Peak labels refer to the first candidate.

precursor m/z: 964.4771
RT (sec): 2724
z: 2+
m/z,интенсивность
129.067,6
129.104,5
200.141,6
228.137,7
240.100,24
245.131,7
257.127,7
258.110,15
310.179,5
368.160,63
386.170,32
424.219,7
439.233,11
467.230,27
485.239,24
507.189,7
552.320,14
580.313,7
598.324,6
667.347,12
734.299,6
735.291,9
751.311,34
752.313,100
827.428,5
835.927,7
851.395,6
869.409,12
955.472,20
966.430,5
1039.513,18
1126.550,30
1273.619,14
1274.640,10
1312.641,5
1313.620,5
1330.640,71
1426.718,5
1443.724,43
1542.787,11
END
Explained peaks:
y_1-H2O: 129.104
int. QV-CO: 200.141
int. QV: 228.137
b_2-H2O: 240.100
int. QQ: 257.127
b_2: 258.110
y_2: 310.179
b_3-H2O: 368.160
b_3: 386.170
y_3: 424.219
b_4-H2O: 467.230
b_4: 485.239
y_4: 552.320
b_5-H2O: 580.313
b_5: 598.324
y_5: 667.347
y_15++: 835.927
y_7-H2O: 851.395
y_7: 869.409
precursor-H2O++: 955.472
y_9: 1039.513
y_10: 1126.550
y_11: 1273.619
y_12-H2O: 1312.641
y_12-NH3: 1313.620
y_12: 1330.640
y_13: 1443.724
y_14: 1542.787
What it could be:
- EQQVIGFSGLSDDKNYK, 99%
Modifications: none
Formula: C84H130N22O30
Monoisotopic mass: 1926.9323 Da
Explained intensity: 71%
Organism: Homo sapiens
Observed mass: 1926.940 Da
Order taken from the database: E1-Q2, G9-L10, S11-D12, Y16-K17

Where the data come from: Biological source: Homo sapiens. Frag. method: HCD.